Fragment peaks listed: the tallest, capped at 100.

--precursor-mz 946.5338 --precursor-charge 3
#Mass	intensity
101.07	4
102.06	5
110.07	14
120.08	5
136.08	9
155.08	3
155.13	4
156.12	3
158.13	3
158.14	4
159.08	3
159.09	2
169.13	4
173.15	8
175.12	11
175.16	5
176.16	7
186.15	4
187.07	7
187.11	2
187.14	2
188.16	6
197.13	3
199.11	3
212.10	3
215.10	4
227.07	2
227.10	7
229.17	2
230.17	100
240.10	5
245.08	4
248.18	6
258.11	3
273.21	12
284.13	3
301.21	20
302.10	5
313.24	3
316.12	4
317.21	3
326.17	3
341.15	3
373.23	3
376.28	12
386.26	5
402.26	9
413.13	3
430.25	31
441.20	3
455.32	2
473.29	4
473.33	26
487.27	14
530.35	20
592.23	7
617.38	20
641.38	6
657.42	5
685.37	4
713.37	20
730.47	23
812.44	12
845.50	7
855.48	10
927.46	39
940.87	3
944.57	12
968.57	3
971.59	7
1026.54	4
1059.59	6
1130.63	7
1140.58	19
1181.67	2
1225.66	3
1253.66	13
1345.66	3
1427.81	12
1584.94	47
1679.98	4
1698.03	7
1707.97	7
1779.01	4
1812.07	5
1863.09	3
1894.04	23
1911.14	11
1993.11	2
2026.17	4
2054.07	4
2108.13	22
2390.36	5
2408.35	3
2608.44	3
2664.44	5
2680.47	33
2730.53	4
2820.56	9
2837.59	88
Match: (tmt)-AEGPEVDVNLPK(tmt)ADVDISGPK(tmt)
Match confidence: 0.99
Close rivals: n/a
Elemental formula: C117[13C]12H212N27[15N]3O40
Error: +0.2 ppm
Intensity explained: 74%
Backbone bonds with an ion: 18 of 20
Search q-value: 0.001
Source protein: Neuroblast differentiation-associated protein AHNAK (AHNAK, Q09666)
Organism: Homo sapiens
Residues whose order the peaks leave open: P4-E5, P11-K12
Annotation: 230.17 tag ion | 2837.59 p | 1584.94 y11 | 927.46 b7 | 430.25 b2 | 473.33 y2 | 1894.04 b14 | 730.47 y5 | 2108.13 b16 | 617.38 y4 | 301.21 b1 | 713.37 b5 | 530.35 y3 | 1140.58 b9 | 487.27 b3 | 1253.66 b10 | 944.57 y7 | 812.44 b6 | 273.21 a1 | 376.28 y1 | 1911.14 y14 | 855.48 internal PK(tmt)ADVD | 402.26 a2 | 187.07 internal EG | 1130.63 y9 | 1698.03 y12 | 845.50 y6 | 227.10 internal PE | 1707.97 b12 | 641.38 internal PK(tmt)AD | 1059.59 y8 | 2390.36 y19-H2O | 102.06 immonium E | 1812.07 y13 | 2026.17 y15 | 215.10 internal VD | 1026.54 b8 | 1679.98 a12 | 685.37 a5 | 1779.01 b13 | 326.17 internal PEV | 940.87 p-NH3 3+ | 2408.35 y19 | 1225.66 a10 | 441.20 internal PEVD | 199.11 internal PE-CO | 284.13 internal EGP | 159.08 internal EG-CO | 155.08 internal GP | 1993.11 b15 | 187.11 internal VD-CO | 455.32 y2-H2O

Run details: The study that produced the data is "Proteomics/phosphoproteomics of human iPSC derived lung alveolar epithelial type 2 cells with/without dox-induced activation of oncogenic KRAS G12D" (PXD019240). Derived from Homo sapiens. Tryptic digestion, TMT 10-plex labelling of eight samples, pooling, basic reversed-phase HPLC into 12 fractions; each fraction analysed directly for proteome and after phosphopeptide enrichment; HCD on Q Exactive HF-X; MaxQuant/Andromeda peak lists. Recorded for this sample: strain: iPSC line with NKX2-1 GFP and SFTPC tdTomato reporters; material: iPSC-derived alveolar epithelial type 2 cells; genotype: doxycycline-inducible KRAS G12D in AAVS1; extract: whole proteome; tmt mix: doxycycline vs vehicle. The digest was prepared with trypsin. Spectra from Q Exactive HF-X. Where isotope peaks gave a fragment's charge, it was converted to its singly charged m/z.